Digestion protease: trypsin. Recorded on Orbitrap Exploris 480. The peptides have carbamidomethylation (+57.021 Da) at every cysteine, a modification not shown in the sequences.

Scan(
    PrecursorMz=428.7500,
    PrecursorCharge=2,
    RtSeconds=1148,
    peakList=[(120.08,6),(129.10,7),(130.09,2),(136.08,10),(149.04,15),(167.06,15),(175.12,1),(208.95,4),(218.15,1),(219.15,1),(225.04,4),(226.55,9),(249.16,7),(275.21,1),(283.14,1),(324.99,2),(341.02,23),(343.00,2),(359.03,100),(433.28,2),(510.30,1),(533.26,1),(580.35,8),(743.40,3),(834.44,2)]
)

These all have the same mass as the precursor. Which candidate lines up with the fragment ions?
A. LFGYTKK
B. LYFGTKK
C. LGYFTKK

Pick B, LYFGTKK. Matched b and y fragment ions: 2 for A, 4 for B and 2 for C.

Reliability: 99%
Labelled peaks: y2 275.21 | y4 433.28 | y5 580.35 | y6 743.40 | y1-18 129.10 | y1-17 130.09 | a2 249.16 | Imm-F 120.08 | Imm-Y 136.08